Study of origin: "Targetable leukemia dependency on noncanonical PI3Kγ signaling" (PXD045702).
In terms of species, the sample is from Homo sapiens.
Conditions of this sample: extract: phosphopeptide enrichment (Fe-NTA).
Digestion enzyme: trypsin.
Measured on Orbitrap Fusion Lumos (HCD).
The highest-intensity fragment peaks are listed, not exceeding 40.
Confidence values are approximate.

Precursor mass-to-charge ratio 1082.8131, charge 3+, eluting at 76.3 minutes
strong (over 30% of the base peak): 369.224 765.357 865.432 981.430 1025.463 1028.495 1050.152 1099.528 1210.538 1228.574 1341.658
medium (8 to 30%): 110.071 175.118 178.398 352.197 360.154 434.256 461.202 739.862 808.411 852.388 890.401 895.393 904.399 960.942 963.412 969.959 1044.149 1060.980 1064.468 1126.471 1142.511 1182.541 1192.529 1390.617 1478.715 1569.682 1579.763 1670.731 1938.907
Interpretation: (+304.21)-ESEDSETQPFDTHLEAYGPC(+57.02)LS(+79.97)PPR
Confidence: high
Elemental formula: C130[13C]7H206N33[15N]2O52PS | Calculated monoisotopic mass: 3245.4185 Da | Precursor mass error: -0.3 ppm | Matched intensity: 96% | Bonds covered: 14 of 24 | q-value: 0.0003 | Protein: Mediator of DNA damage checkpoint protein 1 (MDC1, Q14676) | Precursor neutral mass: 3245.417 Da | Order taken from the database: S2-D4, T7-Q8, P9-D11, G18-S22
Marked peaks: 175.12 [y1], 369.22 [y3], 963.41 [y8], 1126.47 [y9], 434.26 [b1], 765.36 [b4], 852.39 [b5], 981.43 [b6], 1210.54 [b8], 1569.68 [b11], 1670.73 [b12], 904.40 [b13++], 960.94 [b14++], 1025.46 [b15++], 1060.98 [b16++], 1142.51 [b17++], 352.20 [y3-NH3], 808.41 [y7-H3PO4], 865.43 [y8-H3PO4], 1028.50 [y9-H3PO4], 1099.53 [y10-H3PO4], 1228.57 [y11-H3PO4], 1341.66 [y12-H3PO4], 1478.72 [y13-H3PO4], 739.86 [y13-H3PO4++], 1579.76 [y14-H3PO4], 1938.91 [y17-H3PO4], 969.96 [y17-H3PO4++], 1064.47 [b7-H2O], 1192.53 [b8-H2O], 895.39 [b13-H2O++], 1390.62 [b22-H3PO4++], 1182.54 [a8], 1050.15 [precursor-H3PO4+++], 360.15 [internal PFD], 461.20 [internal PFDT], 110.07 [imm. H]